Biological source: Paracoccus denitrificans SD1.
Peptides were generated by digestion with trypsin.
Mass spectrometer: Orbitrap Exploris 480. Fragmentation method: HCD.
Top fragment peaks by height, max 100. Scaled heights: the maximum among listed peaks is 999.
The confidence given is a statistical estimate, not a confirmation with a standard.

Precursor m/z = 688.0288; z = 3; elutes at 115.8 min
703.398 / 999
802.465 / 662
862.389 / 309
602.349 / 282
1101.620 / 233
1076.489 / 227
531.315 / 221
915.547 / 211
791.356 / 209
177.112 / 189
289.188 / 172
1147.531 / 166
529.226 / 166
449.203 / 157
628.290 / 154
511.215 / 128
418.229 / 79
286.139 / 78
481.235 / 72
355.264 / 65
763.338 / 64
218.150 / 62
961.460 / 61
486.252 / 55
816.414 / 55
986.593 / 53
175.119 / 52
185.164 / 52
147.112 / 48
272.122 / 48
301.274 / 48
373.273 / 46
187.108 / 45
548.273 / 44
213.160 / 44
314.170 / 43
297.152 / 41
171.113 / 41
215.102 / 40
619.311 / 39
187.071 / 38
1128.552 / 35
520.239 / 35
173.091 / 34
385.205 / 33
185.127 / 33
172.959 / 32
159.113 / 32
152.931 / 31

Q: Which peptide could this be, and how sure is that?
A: VGN(+0.98)AADVYAVDALVTAIEAAK
Confidence in the match: 95%

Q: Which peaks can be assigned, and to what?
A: 147.112 = y1, 218.150 = y2, 289.188 = y3, 418.229 = y4, 531.315 = y5, 602.349 = y6, 703.398 = y7, 802.465 = y8, 915.547 = y9, 986.593 = y10, 1101.620 = y11, 272.122 = b3, 529.226 = b6, 628.290 = b7, 791.356 = b8, 862.389 = b9, 961.460 = b10, 1076.489 = b11, 1147.531 = b12, 511.215 = b6-H2O, 171.113 = internal-AV, 173.091 = internal-TA, 185.127 = internal-AL, 185.164 = internal-LV-CO, 187.071 = internal-N(+0.98)A, 187.108 = internal-DV-CO, 213.160 = internal-LV, 215.102 = internal-DV, 286.139 = internal-ADV, 314.170 = internal-AIE, 385.205 = internal-AIEA, 449.203 = internal-ADVY

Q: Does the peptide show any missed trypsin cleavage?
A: Zero missed sites.